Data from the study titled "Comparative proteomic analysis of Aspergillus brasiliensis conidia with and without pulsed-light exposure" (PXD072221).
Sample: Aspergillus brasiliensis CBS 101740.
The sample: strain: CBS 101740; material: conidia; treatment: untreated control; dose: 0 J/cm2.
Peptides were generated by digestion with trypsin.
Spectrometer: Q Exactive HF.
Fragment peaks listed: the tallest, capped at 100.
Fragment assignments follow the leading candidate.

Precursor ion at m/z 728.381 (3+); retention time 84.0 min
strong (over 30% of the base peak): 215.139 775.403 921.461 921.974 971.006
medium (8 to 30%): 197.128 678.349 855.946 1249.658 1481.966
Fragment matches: 215.14 a2; 678.35 y5; 775.40 y6; 855.95 y14^2; 921.46 y15^2; 971.01 y16^2
Best match: ELVMGALRDYFLPEFLNR
Estimated probability: 90%
Modified residues: none | Formula: C101H155N25O27S | Theoretical neutral mass: 2182.1245 Da | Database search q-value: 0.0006 | Protein match: Clp R domain-containing protein (ASPBRDRAFT_442369, A0A1L9URA5) | Position in protein: 774-791 | Neutral mass: 2182.121 Da | Order not shown by the fragments: E1-L2, G5-L12, E14-R18